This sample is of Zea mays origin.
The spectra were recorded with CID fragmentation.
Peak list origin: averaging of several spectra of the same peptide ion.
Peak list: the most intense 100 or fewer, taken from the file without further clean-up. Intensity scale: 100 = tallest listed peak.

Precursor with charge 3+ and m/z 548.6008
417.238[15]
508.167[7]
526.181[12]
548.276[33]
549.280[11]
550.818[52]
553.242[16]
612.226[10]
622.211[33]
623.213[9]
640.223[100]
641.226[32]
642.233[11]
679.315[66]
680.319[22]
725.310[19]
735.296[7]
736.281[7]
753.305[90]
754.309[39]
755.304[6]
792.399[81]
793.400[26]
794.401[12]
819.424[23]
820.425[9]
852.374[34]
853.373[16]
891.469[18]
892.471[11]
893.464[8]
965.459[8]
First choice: DHADSNIVIMMVGNK
Match confidence: 90%
Alternative assignments: none
Bond coverage: 6 of 14
Order not fixed by the main ion series: D1-S5, V12-K15
Peak annotations:
| m/z | ion |
|---|---|
| 417.238 | y4+ |
| 679.315 | y6+ |
| 792.399 | y7+ |
| 891.469 | y8+ |
| 526.181 | b5+ |
| 640.223 | b6+ |
| 753.305 | b7+ |
| 852.374 | b8+ |
| 965.459 | b9+ |
| 508.167 | b5-H2O+ |
| 622.211 | b6-H2O+ |
| 735.296 | b7-H2O+ |
| 736.281 | b7-NH3+ |
| 612.226 | a6+ |
| 725.310 | a7+ |
| 623.213 | b6-H2O+ 13C |
| 641.226 | b6+ 13C |
| 642.233 | b6+ 13C2 |
| 680.319 | y6+ 13C |
| 754.309 | b7+ 13C |
| 755.304 | b7+ 13C2 |
| 793.400 | y7+ 13C |
| 794.401 | y7+ 13C2 |
| 853.373 | b8+ 13C |
| 892.471 | y8+ 13C |
| 893.464 | y8+ 13C2 |